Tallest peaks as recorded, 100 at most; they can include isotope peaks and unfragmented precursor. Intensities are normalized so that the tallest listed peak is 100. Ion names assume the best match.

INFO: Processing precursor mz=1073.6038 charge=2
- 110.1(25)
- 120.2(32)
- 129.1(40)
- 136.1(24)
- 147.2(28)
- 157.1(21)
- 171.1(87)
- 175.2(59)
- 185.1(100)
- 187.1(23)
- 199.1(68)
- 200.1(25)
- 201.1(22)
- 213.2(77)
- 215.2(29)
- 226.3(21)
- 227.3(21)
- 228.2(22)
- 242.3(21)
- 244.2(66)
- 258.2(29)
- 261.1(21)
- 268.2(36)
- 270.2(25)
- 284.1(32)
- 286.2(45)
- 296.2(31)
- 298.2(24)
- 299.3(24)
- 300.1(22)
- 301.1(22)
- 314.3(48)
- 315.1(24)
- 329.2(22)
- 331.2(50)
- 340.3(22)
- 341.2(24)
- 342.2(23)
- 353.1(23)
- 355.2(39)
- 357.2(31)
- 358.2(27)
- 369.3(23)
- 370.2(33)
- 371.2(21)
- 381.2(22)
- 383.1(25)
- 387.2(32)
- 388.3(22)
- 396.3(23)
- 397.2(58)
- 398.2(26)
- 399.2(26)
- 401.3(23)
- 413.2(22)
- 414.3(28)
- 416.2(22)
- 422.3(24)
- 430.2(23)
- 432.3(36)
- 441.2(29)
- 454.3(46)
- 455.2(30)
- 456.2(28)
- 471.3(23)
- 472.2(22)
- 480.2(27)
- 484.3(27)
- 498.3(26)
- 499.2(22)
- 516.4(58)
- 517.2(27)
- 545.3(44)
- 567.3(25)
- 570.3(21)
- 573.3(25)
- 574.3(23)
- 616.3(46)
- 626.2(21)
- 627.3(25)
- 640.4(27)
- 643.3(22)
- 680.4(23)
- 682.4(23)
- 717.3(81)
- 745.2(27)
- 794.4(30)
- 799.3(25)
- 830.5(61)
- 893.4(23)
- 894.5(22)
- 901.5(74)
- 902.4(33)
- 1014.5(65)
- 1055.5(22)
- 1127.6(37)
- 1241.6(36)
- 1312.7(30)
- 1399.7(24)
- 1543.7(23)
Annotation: 147.2 (y1 +K), 244.2 (y2 +P), 331.2 (y3 +S), 432.3 (y4 +T), 545.3 (y5 +L), 616.3 (y6 +A), 717.3 (y7 +T), 830.5 (y8 +L), 901.5 (y9 +A), 1014.5 (y10 +L), 1127.6 (y11 +L), 1241.6 (y12 +N), 1312.7 (y13 +A), 1399.7 (y14 +S), 1543.7 (y16 +GS), 213.2 (b2 +VL), 314.3 (b3 +T), 516.4 (b5 +TT), 129.1 (y1-H2O), 414.3 (y4-H2O), 296.2 (b3-H2O), 397.2 (b4-H2O), 498.3 (b5-H2O), 185.1 (a2), 286.2 (a3), 387.2 (a4), 902.4 (y9 13C)
Peptide matches: {"VLTTTSGSSANLLALTALTSPK": "99%"}
Modifications: none; Formula: C93H164N24O33; Share of listed intensity explained: 39%; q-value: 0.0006; Observed mass: 2145.193 Da; Peptide ends: one end was not made by the enzyme

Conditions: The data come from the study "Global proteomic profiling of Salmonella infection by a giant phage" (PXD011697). Organism(s): Salmonella phage SPN3US. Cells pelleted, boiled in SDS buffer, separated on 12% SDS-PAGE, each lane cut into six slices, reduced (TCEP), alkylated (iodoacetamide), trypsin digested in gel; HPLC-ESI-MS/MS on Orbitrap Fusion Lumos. Proteins were subjected to digestion with trypsin. Acquired on Orbitrap Fusion Lumos. Fragment masses are of low resolution, good to about 0.5 m/z.